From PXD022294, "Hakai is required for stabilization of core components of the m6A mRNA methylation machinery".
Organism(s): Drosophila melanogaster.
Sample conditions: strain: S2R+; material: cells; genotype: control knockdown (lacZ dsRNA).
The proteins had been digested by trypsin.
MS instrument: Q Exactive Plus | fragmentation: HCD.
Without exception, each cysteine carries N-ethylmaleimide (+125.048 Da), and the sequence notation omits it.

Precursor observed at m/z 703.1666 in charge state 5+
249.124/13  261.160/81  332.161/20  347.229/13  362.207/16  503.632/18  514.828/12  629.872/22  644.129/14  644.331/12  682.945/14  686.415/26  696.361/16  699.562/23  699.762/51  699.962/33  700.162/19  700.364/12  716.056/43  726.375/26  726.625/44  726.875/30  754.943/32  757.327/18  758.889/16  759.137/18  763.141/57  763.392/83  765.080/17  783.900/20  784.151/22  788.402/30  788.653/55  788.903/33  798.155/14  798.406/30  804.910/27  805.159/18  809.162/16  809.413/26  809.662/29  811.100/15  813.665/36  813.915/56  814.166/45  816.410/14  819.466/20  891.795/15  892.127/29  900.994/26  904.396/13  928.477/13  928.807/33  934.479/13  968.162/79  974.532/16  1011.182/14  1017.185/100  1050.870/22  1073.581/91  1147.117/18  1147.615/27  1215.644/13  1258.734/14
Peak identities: 347.229 y3; 514.828 y9++; 1258.734 y11; 629.872 y11++; 686.415 y12++; 754.943 y13++; 503.632 y13+++; 819.466 y14++; 900.994 y15++; 974.532 y16++; 1073.581 y18++; 716.056 y18+++; 1147.117 y19++; 765.080 y19+++; 1215.644 y20++; 891.795 y22+++; 934.479 y23+++; 968.162 y24+++; 1017.185 y25+++; 1050.870 y26+++; 261.160 b2; 362.207 b3; 699.562 parent-H2O^5; 699.762 parent-NH3^5; 249.124 int. TF; 699.962 parent-NH3^5 iso1; 700.162 parent-NH3^5 iso2; 700.364 parent-NH3^5 iso3; 892.127 y22+++ iso1; 1147.615 y19++ iso1
Rank 1: FLTTFTQNEHFPTFYEHLTEGERLILLSK
Match confidence: 0.99
Modifications: none
Molecular formula: C164H243N39O47
Monoisotopic mass: 3510.7824 Da
Explained intensity: 50%
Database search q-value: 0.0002
Source protein: Importin-9 (Ipo9, Q9VGP4)
Taxon: Drosophila melanogaster
Precursor neutral mass: 3510.797 Da